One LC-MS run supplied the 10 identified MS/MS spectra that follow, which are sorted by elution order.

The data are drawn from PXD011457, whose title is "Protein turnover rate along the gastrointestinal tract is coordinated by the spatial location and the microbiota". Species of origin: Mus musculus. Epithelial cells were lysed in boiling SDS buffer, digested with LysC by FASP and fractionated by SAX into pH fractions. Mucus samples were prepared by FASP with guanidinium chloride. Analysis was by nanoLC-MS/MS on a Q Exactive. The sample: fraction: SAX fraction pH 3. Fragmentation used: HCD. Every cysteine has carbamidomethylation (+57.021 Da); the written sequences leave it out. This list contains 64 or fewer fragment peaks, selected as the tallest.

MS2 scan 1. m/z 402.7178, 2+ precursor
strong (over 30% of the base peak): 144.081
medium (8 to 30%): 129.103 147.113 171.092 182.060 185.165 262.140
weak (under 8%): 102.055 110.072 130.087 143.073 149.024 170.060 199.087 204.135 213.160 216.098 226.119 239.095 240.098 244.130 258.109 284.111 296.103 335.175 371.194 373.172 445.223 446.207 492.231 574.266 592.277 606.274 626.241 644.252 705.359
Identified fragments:
147.113 → y1
204.135 → y2
335.175 → y3
592.277 → y5
705.359 → y6
213.160 → b2
129.103 → y1-H2O
130.087 → y1-NH3
445.223 → y4-H2O
446.207 → y4-NH3
574.266 → y5-H2O
185.165 → a2
371.194 → internal IEQ
102.055 → immonium E
Plausible peptides:
  VIEQMGK, probability 0.99
Elemental formula: C34H61N9O11S
Share of listed intensity explained: 30%
Residues whose order the peaks leave open: E3-Q4

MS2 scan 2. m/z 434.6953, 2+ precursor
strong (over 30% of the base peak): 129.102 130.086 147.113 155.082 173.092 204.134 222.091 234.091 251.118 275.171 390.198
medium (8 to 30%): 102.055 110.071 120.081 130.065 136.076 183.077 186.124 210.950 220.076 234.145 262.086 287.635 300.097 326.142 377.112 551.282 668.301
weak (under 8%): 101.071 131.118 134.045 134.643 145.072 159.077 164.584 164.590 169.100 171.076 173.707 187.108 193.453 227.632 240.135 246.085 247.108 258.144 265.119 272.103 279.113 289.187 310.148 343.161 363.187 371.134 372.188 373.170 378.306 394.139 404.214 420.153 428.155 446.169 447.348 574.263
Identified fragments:
147.113 → y1
204.134 → y2
275.171 → y3
159.077 → b2
129.102 → y1-H2O
130.086 → y1-NH3
186.124 → y2-H2O
187.108 → y2-NH3
258.144 → y3-NH3
262.086 → internal GM[Oxidation]G
Plausible peptides:
  TGM[Oxidation]GSGSAGK, probability 0.90
Elemental formula: C32H57N11O15S
Share of listed intensity explained: 33%
Protein: C2 domain-containing protein 5 (C2cd5, Q7TPS5)
Residues whose order the peaks leave open: T1-G2, M3-S7

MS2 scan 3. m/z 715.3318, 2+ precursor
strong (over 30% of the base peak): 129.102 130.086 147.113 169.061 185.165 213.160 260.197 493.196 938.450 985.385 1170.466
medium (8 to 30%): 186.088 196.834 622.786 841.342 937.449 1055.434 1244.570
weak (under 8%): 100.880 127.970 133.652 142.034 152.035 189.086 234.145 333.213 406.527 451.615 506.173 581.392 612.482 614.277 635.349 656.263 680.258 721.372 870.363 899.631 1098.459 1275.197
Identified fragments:
147.113 → y1
260.197 → y2
1244.570 → y11
622.786 → y11++
186.088 → b2
841.342 → b8
1055.434 → b10
1170.466 → b11
129.102 → y1-H2O
130.086 → y1-NH3
614.277 → y11-NH3++
169.061 → b2-NH3
656.263 → internal PGDRDD
Plausible peptides:
  GQPGDRDDVDDLK, probability 0.90
Elemental formula: C57H92N18O25
Share of listed intensity explained: 57%
Protein: Nucleoprotein TPR (Tpr, F6ZDS4)
Residues whose order the peaks leave open: G1-Q2, P3-D8, V9-D10

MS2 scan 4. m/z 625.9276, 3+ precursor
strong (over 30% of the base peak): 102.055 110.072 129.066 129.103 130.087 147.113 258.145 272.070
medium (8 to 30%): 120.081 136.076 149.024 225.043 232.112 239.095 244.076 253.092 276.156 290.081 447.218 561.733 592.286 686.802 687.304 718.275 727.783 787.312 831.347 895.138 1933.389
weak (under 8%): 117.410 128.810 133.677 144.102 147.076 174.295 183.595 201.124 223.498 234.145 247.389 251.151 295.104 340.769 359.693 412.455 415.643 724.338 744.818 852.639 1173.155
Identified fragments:
147.113 → y1
276.156 → y2
561.733 → y9++
686.802 → y11++
290.081 → b2
129.103 → y1-H2O
130.087 → y1-NH3
258.145 → y2-H2O
272.070 → b2-H2O
727.783 → b12-NH3++
102.055 → a1
201.124 → internal LS
251.151 → internal HL
253.092 → internal DH
110.072 → immonium H
687.304 → y11++ M+1
Plausible peptides:
  ECVDHLSRDDEDEEK, probability 0.90
Elemental formula: C73H114N22O34S
Share of listed intensity explained: 60%
Protein: Wings apart-like protein homolog (Wapl, Q65Z40)
Residues whose order the peaks leave open: E1-C2, V3-D4, H5-L6, S7-E13

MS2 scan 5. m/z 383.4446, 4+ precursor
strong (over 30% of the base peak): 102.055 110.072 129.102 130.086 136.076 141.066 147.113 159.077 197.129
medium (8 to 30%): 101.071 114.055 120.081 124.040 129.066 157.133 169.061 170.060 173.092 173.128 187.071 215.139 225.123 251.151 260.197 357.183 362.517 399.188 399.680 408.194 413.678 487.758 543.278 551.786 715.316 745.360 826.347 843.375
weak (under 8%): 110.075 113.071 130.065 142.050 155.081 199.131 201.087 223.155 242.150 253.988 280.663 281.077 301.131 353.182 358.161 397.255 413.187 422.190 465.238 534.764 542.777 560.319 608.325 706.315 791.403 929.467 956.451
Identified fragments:
147.113 → y1
260.197 → y2
397.255 → y3
199.131 → y3++
560.319 → y4
280.663 → y4++
487.758 → y7++
551.786 → y8++
608.325 → y9++
187.071 → b2
129.102 → y1-H2O
130.086 → y1-NH3
542.777 → y8-H2O++
543.278 → y8-NH3++
169.061 → b2-H2O
413.187 → b7-NH3++
159.077 → a2
173.092 → internal AE-CO
201.087 → internal AE
223.155 → internal HL-CO
242.150 → internal LQ
251.151 → internal HL
301.131 → internal YH
101.071 → immonium Q
102.055 → immonium E
110.072 → immonium H
136.076 → immonium Y
Plausible peptides:
  DAELQEREYHLK, probability 0.99
Elemental formula: C66H103N19O23
Share of listed intensity explained: 60%
Protein: cGMP-dependent protein kinase 2 (Prkg2, Q61410)
Residues whose order the peaks leave open: D1-A2, E6-E8

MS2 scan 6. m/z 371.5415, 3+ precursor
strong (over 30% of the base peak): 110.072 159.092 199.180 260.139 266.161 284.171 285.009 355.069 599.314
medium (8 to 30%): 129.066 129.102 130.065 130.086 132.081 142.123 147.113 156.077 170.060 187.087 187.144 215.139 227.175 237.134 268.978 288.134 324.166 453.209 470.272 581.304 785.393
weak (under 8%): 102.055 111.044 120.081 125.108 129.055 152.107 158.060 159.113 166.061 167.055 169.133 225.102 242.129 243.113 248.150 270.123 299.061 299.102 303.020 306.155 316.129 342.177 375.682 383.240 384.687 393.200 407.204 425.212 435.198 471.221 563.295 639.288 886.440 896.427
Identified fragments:
147.113 → y1
284.171 → y2
383.240 → y3
470.272 → y4
599.314 → y5
785.393 → y6
393.200 → y6++
886.440 → y7
227.175 → b2
129.102 → y1-H2O
130.086 → y1-NH3
266.161 → y2-H2O
581.304 → y5-H2O
384.687 → y6-NH3++
199.180 → a2
306.155 → internal SVH-H2O
324.166 → internal SVH
453.209 → internal ESVH
102.055 → immonium E
110.072 → immonium H
159.092 → immonium W
Plausible peptides:
  LLTWESVHK, probability 0.99
Elemental formula: C52H81N13O14
Share of listed intensity explained: 46%
Protein: Transient receptor potential cation channel subfamily M member 4 (Trpm4, Q7TN37)
Residues whose order the peaks leave open: none

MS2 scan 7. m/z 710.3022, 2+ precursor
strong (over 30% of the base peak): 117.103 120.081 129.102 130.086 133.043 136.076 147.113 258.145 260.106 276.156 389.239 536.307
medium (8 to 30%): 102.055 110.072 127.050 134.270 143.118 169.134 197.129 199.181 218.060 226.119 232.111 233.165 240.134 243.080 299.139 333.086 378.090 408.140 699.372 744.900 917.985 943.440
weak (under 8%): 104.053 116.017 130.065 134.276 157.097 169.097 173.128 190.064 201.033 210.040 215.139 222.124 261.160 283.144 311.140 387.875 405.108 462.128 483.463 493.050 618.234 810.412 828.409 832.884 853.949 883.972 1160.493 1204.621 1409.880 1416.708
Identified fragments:
147.113 → y1
276.156 → y2
389.239 → y3
536.307 → y4
699.372 → y5
828.409 → y6
943.440 → y7
1160.493 → y9
260.106 → b2
129.102 → y1-H2O
130.086 → y1-NH3
258.145 → y2-H2O
232.111 → a2
190.064 → internal CG-CO
218.060 → internal CG
233.165 → internal FL-CO
261.160 → internal FL
283.144 → internal YF-CO
311.140 → internal YF
333.086 → internal GCD
378.090 → internal CGC
405.108 → internal CDE
408.140 → internal DEY
462.128 → internal GCDE
102.055 → immonium E
120.081 → immonium F
133.043 → immonium C(cam)
136.076 → immonium Y
Plausible peptides:
  VCGCDEYFLEK, probability 0.99
Elemental formula: C61H90N14O21S2
Share of listed intensity explained: 64%
Protein: Phosphatidylinositol 4,5-bisphosphate 3-kinase catalytic subunit alpha isoform (Pik3ca, P42337)
Residues whose order the peaks leave open: V1-C2, G3-C4

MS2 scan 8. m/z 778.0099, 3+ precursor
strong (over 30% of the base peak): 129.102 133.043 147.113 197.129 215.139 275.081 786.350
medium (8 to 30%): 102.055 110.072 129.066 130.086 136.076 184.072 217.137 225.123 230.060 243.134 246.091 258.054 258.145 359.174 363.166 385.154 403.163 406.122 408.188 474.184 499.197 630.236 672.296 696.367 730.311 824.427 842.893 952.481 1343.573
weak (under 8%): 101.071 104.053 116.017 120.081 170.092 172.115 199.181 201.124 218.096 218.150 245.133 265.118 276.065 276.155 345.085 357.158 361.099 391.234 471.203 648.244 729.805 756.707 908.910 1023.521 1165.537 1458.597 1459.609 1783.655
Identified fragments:
147.113 → y1
276.155 → y2
696.367 → y5
824.427 → y6
952.481 → y7
1023.521 → y8
1343.573 → y10
672.296 → y10++
1458.597 → y11
729.805 → y11++
786.350 → y12++
842.893 → y13++
243.134 → b2
403.163 → b3
648.244 → b5
129.102 → y1-H2O
130.086 → y1-NH3
258.145 → y2-H2O
1165.537 → y9-H2O
225.123 → b2-H2O
385.154 → b3-H2O
499.197 → b4-H2O
630.236 → b5-H2O
102.055 → a1
215.139 → a2
217.137 → internal MI-CO
218.096 → internal NM-CO
245.133 → internal MI
246.091 → internal NM
265.118 → internal TY
275.081 → internal CN
276.065 → internal DC
359.174 → internal NMI
406.122 → internal CNM
101.071 → immonium Q
104.053 → immonium M
133.043 → immonium C(cam)
136.076 → immonium Y
1459.609 → y11 M+1
Plausible peptides:
  ELCNMILDCCAQQRTYEK, probability 0.99
Elemental formula: C94H154N28O33S4
Share of listed intensity explained: 77%
Residues whose order the peaks leave open: E1-L2, N4-M5, R14-Y16

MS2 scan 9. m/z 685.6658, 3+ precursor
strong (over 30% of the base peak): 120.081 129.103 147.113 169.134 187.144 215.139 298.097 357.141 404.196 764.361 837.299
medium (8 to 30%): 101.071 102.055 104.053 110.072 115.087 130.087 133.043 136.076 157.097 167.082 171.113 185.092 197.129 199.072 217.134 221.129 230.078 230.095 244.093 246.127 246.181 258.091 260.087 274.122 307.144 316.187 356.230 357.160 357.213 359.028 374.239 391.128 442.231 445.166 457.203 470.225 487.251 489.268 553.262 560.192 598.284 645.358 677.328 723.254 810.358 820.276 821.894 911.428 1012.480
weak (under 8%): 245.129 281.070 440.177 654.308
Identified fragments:
147.113 → y1
246.181 → y2
374.239 → y3
645.358 → y6
821.894 → y14++
129.103 → y1-H2O
130.087 → y1-NH3
356.230 → y3-H2O
357.213 → y3-NH3
199.072 → b2-H2O
102.055 → a1
101.071 → immonium Q
110.072 → immonium H
133.043 → immonium C(cam)
Plausible peptides:
  ESPVCIAGWCHLAEAQVK, probability 0.90
Elemental formula: C89H139N25O27S2
Share of listed intensity explained: 19%
Protein: Superkiller complex protein 3 (Skic3, F8VPK0)
Residues whose order the peaks leave open: E1-V4, C5-L12, A13-A15
Apparently also in the isolation window: TLTPSGDLQETFSGMDQVK, charge 3, m/z 685.33; its peaks: b2 215.139, b3 316.187, y4 489.268, y6 677.328, y7 764.361, y8 911.428, y9 1012.480

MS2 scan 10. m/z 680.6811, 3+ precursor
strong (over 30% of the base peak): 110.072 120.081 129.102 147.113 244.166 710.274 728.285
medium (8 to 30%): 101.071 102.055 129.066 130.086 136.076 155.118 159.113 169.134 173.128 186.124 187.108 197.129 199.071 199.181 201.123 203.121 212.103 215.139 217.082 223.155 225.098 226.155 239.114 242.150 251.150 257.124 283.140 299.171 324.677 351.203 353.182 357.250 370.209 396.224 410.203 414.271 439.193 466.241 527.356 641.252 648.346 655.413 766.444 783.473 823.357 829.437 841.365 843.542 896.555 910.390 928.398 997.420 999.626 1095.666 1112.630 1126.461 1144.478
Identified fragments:
147.113 → y1
244.166 → y2
357.250 → y3
414.271 → y4
527.356 → y5
655.413 → y6
783.473 → y7
896.555 → y8
1112.630 → y10
225.098 → b2
439.193 → b4
641.252 → b6
728.285 → b7
841.365 → b8
928.398 → b9
1144.478 → b11
129.102 → y1-H2O
130.086 → y1-NH3
226.155 → y2-H2O
766.444 → y7-NH3
710.274 → b7-H2O
823.357 → b8-H2O
910.390 → b9-H2O
997.420 → b10-H2O
1126.461 → b11-H2O
159.113 → internal SV-CO
173.128 → internal SL-CO
187.108 → internal SV
199.071 → internal SE-H2O
201.123 → internal SL
217.082 → internal SE
242.150 → internal LQ
257.124 → internal QQ
299.171 → internal QLG
370.209 → internal LQQ
101.071 → immonium Q
102.055 → immonium E
110.072 → immonium H
Plausible peptides:
  HSVDSDSLSSELQQLGLPK, probability 0.99
Elemental formula: C86H142N24O33
Share of listed intensity explained: 67%
Protein: COMM domain-containing protein 4 (Commd4, Q9CQ02)
Residues whose order the peaks leave open: H1-S2, V3-D4, S5-D6, S10-E11